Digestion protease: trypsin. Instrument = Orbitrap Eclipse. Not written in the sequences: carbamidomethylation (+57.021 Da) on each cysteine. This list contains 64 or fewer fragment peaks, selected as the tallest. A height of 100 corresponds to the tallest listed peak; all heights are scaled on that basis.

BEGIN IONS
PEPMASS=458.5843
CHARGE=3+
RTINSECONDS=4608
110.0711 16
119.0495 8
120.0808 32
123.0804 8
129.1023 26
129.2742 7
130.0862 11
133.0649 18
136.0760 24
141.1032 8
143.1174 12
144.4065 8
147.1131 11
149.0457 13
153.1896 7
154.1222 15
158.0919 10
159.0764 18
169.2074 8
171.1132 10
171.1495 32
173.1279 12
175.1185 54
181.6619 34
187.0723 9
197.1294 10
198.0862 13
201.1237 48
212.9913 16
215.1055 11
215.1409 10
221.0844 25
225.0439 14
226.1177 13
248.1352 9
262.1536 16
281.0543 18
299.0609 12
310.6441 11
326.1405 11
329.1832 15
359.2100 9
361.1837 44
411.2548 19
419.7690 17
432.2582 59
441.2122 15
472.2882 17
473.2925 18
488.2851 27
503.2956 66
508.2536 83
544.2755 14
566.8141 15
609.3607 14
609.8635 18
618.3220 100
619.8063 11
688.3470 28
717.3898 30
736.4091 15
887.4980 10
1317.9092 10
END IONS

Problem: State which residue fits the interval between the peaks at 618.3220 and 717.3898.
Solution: The distance between the peaks is 99.0678, which fits the residue mass of valine (V), 99.0684.

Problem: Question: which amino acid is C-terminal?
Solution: R (arginine).

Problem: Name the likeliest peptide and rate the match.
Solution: ASGLSAGIVDAGLSR [0.99]

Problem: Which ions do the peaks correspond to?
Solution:
y_1-NH3 158.09
b_2 159.08
y_1 175.12
b_3-H2O 198.09
y_2 262.15
b_4 329.18
y_4 432.26
y_5 503.30
b_7 544.28
y_6 618.32
y_7 717.39
y_9 887.50

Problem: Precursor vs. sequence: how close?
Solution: That is an error of 0.0 ppm, since the calculated m/z is 458.5843.

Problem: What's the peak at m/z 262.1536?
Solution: m/z 262.1536: y_2, the last 2 residues (SR), charge 1+.

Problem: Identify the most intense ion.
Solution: The peak at m/z 618.3220 is y_6: the last 6 residues (DAGLSR), charge 1+.